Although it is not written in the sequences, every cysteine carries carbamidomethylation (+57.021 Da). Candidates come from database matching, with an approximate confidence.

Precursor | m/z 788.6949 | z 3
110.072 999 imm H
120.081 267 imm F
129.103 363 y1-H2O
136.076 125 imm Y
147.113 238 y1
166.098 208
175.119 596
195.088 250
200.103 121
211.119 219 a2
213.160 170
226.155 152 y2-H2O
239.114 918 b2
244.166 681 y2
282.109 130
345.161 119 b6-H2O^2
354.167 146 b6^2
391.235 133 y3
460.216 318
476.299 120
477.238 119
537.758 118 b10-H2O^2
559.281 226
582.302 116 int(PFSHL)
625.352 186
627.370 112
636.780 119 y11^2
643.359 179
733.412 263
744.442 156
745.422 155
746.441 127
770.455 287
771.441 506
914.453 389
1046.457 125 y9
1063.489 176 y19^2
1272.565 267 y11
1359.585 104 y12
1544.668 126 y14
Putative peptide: HTPFSHLGQSPEGCSSYTFPK
Confidence: 0.90
Monoisotopic mass: 2363.0641 Da
Error: -0.5 ppm
Intensity explained: 54%
Backbone bonds with an ion: 9 of 20
Protein: Enoyl-CoA delta isomerase 2 (ECI2, O75521)
Species: Homo sapiens
Measured neutral mass: 2363.063 Da
Stretches of unproven order: H1-T2, P3-H6, G8-Q9, P11-E12, G13-T18

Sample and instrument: The sample was taken from Homo sapiens. Sample details: material: liver tissue; method: LC-MS/MS, Q Exactive HF. How were the ions fragmented? By HCD.